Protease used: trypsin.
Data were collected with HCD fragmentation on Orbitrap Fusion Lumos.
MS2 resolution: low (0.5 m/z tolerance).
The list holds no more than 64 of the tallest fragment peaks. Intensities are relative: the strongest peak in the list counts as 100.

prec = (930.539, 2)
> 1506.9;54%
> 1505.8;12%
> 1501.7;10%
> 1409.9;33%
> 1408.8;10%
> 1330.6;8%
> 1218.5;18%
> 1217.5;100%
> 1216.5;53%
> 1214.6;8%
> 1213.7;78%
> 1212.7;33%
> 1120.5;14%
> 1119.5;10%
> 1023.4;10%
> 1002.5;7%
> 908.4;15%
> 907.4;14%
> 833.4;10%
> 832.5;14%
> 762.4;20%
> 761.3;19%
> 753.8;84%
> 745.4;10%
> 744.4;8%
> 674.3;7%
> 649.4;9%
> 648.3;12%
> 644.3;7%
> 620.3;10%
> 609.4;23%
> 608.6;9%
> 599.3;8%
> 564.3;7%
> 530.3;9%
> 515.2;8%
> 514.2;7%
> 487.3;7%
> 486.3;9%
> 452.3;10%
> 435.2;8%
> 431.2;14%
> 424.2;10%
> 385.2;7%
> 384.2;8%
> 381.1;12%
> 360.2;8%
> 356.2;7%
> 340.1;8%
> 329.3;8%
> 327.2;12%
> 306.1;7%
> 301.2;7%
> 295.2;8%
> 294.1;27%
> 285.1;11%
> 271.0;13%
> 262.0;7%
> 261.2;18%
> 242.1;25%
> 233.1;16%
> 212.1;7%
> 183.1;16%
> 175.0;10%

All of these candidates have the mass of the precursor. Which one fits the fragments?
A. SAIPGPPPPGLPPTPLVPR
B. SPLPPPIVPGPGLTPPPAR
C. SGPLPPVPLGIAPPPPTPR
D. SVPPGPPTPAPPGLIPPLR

The answer is C, SGPLPPVPLGIAPPPPTPR. Looking at matched b and y ions, we get 2 for A, 2 for B, 12 for C and 4 for D.

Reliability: 99%
Marked peaks:
- y1, 175.0
- b3, 242.1
- a4, 327.2
- y3-NH3, 356.2
- a5, 424.2
- b5-NH3, 435.2
- b5, 452.3
- a7, 620.3
- b7, 648.3
- b8, 745.4
- y15(2+), 753.8
- y7, 761.3
- y8, 832.5
- y10, 1002.5
- y12, 1212.7
- y14, 1408.8
- y15, 1505.8